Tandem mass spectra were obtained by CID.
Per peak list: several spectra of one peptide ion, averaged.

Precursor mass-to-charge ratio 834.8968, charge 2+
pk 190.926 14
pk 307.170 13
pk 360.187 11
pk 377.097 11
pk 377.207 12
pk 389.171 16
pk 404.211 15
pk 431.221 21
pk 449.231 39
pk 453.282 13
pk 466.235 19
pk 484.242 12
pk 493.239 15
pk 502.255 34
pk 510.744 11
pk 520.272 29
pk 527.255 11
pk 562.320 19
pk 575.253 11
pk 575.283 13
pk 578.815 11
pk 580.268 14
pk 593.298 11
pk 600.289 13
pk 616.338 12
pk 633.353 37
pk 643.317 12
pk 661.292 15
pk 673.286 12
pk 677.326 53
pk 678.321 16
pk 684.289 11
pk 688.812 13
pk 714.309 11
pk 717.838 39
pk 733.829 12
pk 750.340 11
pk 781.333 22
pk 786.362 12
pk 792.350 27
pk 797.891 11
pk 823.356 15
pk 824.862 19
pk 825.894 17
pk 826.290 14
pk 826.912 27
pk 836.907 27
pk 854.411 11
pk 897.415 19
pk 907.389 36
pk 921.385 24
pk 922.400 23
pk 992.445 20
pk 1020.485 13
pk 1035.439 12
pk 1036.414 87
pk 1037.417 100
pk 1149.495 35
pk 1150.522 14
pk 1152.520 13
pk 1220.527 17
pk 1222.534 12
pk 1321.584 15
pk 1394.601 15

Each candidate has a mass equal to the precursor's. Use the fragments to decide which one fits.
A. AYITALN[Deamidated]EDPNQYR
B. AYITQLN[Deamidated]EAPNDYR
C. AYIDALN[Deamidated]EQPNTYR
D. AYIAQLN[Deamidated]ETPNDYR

Which one? A, AYITALN[Deamidated]EDPNQYR.

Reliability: confident, 99%
Assignments:
- 431.221: b4-H2O
- 449.231: b4
- 466.235: y3
- 502.255: b5-H2O
- 520.272: b5
- 575.253: y9++
- 580.268: y4
- 633.353: b6
- 661.292: y11++
- 677.326: y5
- 678.321: y5 13C
- 717.838: y12++
- 792.350: y6
- 825.894: parent-H2O++
- 921.385: y7
- 922.400: y7 13C
- 992.445: b9
- 1036.414: y8
- 1037.417: y8 13C
- 1149.495: y9
- 1220.527: y10
- 1321.584: y11